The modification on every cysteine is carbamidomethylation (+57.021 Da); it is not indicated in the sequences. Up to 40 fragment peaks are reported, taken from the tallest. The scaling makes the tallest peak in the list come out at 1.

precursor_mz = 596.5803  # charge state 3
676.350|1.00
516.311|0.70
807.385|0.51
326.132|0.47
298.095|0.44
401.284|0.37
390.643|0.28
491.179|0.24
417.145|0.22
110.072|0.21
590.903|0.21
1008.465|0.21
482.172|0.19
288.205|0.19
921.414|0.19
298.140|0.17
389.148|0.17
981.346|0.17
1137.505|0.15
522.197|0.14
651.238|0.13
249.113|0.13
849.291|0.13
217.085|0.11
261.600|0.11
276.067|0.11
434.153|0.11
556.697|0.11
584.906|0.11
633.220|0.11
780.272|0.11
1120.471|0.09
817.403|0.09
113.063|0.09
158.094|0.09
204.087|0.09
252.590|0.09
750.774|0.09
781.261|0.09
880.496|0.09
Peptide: HCHSEESNMCDLLR, probability 0.99
Mods: only the fixed ones | Chemical formula: C69H110N24O26S3 | Monoisotopic mass: 1786.7185 Da | Precursor mass error: +0.3 ppm | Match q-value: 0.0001 | Organism: Arabidopsis thaliana
Explained peaks: y5 at 676.350, y4 at 516.311, y6 at 807.385, b2 at 298.095, y3 at 401.284, b6^2 at 390.643, b8^2 at 491.179, b3-H2O at 417.145, imm(H) at 110.072, prec-NH3^3 at 590.903, y8 at 1008.465, b8-H2O^2 at 482.172, y2 at 288.205, y7 at 921.414, int CDL at 389.148, b8 at 981.346, y9 at 1137.505, b4 at 522.197, b5 at 651.238, b7-H2O at 849.291, b4^2 at 261.600, int CD at 276.067, b7^2 at 434.153, b9^2 at 556.697, b5-H2O at 633.220, b6 at 780.272, y9-NH3 at 1120.471, y1-NH3 at 158.094, b4-H2O^2 at 252.590, b12^2 at 750.774

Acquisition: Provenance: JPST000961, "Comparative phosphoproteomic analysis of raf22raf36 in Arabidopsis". Source organism: Arabidopsis thaliana. The peptides result from digestion with trypsin. Spectra from TripleTOF 5600.